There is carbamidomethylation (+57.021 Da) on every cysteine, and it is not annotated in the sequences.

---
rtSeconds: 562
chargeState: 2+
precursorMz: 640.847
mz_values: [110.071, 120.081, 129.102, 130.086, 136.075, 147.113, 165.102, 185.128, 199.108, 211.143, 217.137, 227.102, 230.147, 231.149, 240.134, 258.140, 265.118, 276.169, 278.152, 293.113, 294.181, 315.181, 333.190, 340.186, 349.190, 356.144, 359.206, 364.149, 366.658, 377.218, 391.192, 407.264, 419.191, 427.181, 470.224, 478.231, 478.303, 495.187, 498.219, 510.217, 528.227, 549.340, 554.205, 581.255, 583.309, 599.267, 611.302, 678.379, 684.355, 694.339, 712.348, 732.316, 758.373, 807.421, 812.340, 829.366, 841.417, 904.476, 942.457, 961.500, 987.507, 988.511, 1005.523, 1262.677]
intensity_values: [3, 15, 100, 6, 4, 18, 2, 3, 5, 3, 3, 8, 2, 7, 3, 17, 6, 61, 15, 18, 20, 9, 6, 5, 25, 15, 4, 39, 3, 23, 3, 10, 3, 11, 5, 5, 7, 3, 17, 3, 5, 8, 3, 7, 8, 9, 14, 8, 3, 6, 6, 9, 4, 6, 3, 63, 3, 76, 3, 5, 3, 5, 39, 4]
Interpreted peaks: 147.11 is y1 +K | 294.18 is y2 +F | 407.26 is y3 +L | 478.30 is y4 +A | 549.34 is y5 +A | 678.38 is y6 +E | 807.42 is y7 +E | 904.48 is y8 +P | 1005.52 is y9 +T | 276.17 is b2 +FK | 377.22 is b3 +T | 987.51 is b9 | 129.10 is y1-H2O | 130.09 is y1-NH3 | 359.21 is b3-H2O | 356.14 is int. PEE | 427.18 is int. PEEA | 498.22 is int. PEEAA | 611.30 is int. PEEAAL | 120.08 is immonium F
Proposed sequence: FKTPEEAALFK
Probability correct: 99%
Close rivals: none close
Modifications: none | Formula: C61H93N13O17 | Explained intensity: 57% | Cleavages seen: 9 of 10 | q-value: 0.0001 | Neutral mass: 1279.679 Da

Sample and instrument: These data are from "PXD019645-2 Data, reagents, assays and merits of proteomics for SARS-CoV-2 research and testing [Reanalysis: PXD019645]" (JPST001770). Digest: trypsin. The mass spectrometer used for acquisition was Orbitrap Fusion Lumos.